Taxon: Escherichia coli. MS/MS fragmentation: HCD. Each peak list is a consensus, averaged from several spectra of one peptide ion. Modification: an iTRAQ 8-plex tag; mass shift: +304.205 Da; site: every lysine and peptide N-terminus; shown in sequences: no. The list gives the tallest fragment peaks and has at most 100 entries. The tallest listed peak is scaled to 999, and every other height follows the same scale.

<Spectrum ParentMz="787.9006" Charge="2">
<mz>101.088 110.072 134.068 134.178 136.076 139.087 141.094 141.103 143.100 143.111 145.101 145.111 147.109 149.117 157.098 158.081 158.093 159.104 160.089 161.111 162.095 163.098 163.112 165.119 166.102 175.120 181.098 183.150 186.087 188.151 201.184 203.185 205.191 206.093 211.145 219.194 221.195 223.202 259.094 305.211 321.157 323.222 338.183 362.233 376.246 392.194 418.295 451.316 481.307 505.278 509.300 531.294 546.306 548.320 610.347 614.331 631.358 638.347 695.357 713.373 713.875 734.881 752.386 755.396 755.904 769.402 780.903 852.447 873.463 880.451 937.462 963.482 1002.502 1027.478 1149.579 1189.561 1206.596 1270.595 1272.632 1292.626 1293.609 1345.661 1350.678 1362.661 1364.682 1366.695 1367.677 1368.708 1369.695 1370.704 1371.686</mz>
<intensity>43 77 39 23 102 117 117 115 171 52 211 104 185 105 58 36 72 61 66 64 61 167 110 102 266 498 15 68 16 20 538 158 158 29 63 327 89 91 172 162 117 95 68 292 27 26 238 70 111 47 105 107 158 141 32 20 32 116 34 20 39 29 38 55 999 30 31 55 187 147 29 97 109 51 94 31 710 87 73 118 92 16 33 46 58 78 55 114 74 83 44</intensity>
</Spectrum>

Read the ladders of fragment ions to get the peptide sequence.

The precursor m/z of 787.9006 at charge 2+ translates to a neutral mass of 1573.787 Da.

The y ladder begins at 19.018 (water plus a proton) and is read from the C-terminus:
y1 175.120: +156.102 = R
y2 338.183: +163.063 = Y
y4 548.320: +210.137 = a mass that would fit L/I + P
y(n) 937.462: +389.142 = a stretch that the mass alone does not identify
Remainder from the last y ion to MH+: 637.33 = a mass that would fit M(+15.99) + W, after taking off the terminal +304.21

b series, read from the N-terminus, beginning at a proton (1.007):
b1 362.233: +361.226 = G with the terminal +304.21
b2 509.300: +147.067 = F
b3 638.347: +129.047 = E
b4 695.357: +57.010 = G
b5 752.386: +57.029 = G
b6 880.451: +128.065 = Q
b7 1027.478: +147.027 = M(+15.99)

Sequence with mass gaps: GFEGGQM(ox)(210.137 Da)YR.

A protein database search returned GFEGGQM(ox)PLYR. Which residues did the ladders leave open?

The gap of 210.137 is PL, calculated 210.137.
The peptide's calculated mass is 1573.787 Da.

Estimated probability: 99%
Fragment assignments: y1 (175.120); y2 (338.183); y4 (548.320); y8 (937.462); b1 (362.233); b2 (509.300); b3 (638.347); b4 (695.357); b5 (752.386); b6 (880.451); b7 (1027.478); y1-NH3 (158.093); y2-NH3 (321.157); y4-NH3 (531.294); y5-CH4SO (631.358); y8-CH4SO (873.463); y9-CH4SO (1002.502); y10-CH4SO (1149.579); b7-CH4SO (963.482); a2 (481.307); a3 (610.347); a6 (852.447); parent-CH4SO^2 (755.904); immonium Y (136.076); whole tag (305.211)